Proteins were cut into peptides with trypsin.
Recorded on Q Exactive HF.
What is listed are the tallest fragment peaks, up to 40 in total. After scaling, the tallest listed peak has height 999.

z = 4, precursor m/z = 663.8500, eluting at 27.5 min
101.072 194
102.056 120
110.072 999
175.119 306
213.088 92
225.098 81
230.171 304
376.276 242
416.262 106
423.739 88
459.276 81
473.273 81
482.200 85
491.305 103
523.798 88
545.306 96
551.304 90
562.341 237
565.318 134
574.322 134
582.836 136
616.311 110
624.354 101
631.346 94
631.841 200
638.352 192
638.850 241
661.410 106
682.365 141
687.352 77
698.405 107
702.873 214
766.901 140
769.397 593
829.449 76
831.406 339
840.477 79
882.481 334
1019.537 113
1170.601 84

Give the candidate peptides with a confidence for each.
- (+229.16)-TREVMVTTQEQTHISHEQIR, probability 99%

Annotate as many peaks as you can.
y1 175.119
y3 416.262
y4 545.306
y5 682.365
y6 769.397
y7 882.481
y8 1019.537
b5^2 423.739
b6^2 473.273
b7^2 523.798
b8^2 574.322
b9^2 638.352
b10^2 702.873
b11^2 766.901
y10-NH3^2 616.311
b4-NH3 698.405
b5-NH3 829.449
b8-H2O^2 565.318
internal SH 225.098
internal SHEQ 482.200
imm. Q 101.072
imm. E 102.056
imm. H 110.072
tag ion 230.171
b9^2 13C 638.850

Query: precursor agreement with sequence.
Calc. m/z 663.8486, error +2.1 ppm.

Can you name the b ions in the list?
b5, b6, b7, b8, b9, b10 and b11.

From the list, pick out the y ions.
y1, y3, y4, y5, y6, y7 and y8.

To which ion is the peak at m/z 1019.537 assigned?
That's y8 at m/z 1019.537, in other words the last 8 residues (HISHEQIR), charge 1+.